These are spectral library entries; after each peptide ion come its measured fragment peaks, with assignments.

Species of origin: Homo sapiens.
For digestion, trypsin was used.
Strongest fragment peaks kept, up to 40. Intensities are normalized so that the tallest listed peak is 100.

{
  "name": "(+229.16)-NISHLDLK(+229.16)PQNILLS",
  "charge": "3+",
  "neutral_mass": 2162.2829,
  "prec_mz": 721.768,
  "mz": [110.072,199.181,219.134,226.118,227.175,230.170,243.108,312.167,323.136,327.199,332.192,340.162,341.195,344.214,386.261,425.249,429.303,453.247,455.254,455.317,457.298,460.618,471.350,526.319,544.329,573.671,586.377,653.395,663.378,676.427,681.386,697.421,699.462,810.507,860.000,909.501,925.528,1022.575,1038.614,1379.841],
  "intensity": [61,12,5,35,4,68,8,9,8,7,13,57,27,20,9,19,10,20,43,4,32,8,13,12,63,10,17,9,7,16,32,10,12,11,21,28,14,10,12,100],
  "assignment": ["imm H","int(IL-CO)","y2","int(PQ)","int(IL)","whole tag","int(QN)","","","","b4-H2O^2","int(PQN)","b4^2","b1","","","a2","int(PQNI)","b6^2","int(K(+229.16)P)","b2","","int(LK(+229.16))","b3-H2O","b3","","int(DLK(+229.16))","a4","b4-H2O","","b4","int(K(+229.16)PQN)","int(LDLK(+229.16))","","b11^2","b6","","b7","","b8"]
}
How sure: 0.99

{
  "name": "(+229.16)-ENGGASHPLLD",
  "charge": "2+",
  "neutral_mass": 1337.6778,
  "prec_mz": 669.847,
  "mz": [110.072,179.092,183.149,197.104,199.178,211.145,230.170,247.128,278.924,304.249,427.723,496.723,587.301,630.338,658.336,717.372,727.353,745.365,854.432,882.427],
  "intensity": [100,6,60,6,5,49,11,10,5,5,5,5,9,8,33,20,27,68,23,10],
  "assignment": ["imm H","","int(PL-CO)","","","int(PL)","whole tag","y2","","","","","b4","a5","b5","a6","b6-H2O","b6","a7","b7"]
}
How sure: 0.99

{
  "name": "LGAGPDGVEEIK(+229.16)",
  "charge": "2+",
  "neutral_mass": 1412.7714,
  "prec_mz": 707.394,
  "mz": [102.195,140.183,155.081,171.112,181.134,183.113,185.092,188.161,197.126,213.088,230.169,242.150,246.720,270.109,299.171,323.171,327.129,341.181,345.197,369.175,376.275,380.197,398.204,445.260,452.210,469.240,473.254,489.359,572.311,600.393,607.219,618.401,729.433,747.445,846.509,903.533,1016.929,1018.557,1106.234,1291.382],
  "intensity": [4,3,6,21,4,4,6,4,3,23,40,4,4,48,5,16,13,18,12,4,87,5,19,4,4,5,5,58,22,6,3,61,17,100,14,39,4,8,4,5],
  "assignment": ["","","int(GP)","b2","","","int(PD-CO)","","","int(PD)","whole tag","b3","","int(GPD)","b4","","int(GPDG)","","","int(PDGV)","y1","","","","","","","y2","","y3-H2O","","y3","y4-H2O","y4","y5","y6","","y7","",""]
}
How sure: 0.99

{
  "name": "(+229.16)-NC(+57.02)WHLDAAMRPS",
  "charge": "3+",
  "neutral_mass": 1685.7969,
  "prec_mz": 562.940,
  "mz": [104.053,108.036,110.072,112.088,115.088,159.092,187.072,203.085,203.102,222.103,229.119,230.170,234.103,251.150,258.108,271.122,331.667,342.159,344.213,356.085,400.195,413.237,414.194,430.223,476.248,490.246,504.243,521.269,545.256,561.273,578.289,632.318,658.334,662.325,690.323,747.345,860.425,921.233,1052.958,1163.655],
  "intensity": [2,2,100,2,2,30,2,3,17,18,2,9,8,2,7,12,4,3,14,2,9,3,2,7,17,3,45,7,2,10,9,29,2,22,24,27,12,2,2,2],
  "assignment": ["imm M","","imm H","imm R-NH3","","imm W","int(DA)","int(AM)","y2","","int(LD)","whole tag","","int(HL)","int(DAA)","","","","b1","","","","b4^2","int(AAMR)","a2","y4","b2","","","","","y6","","a3","b3","y7","y8","","",""]
}
How sure: 0.99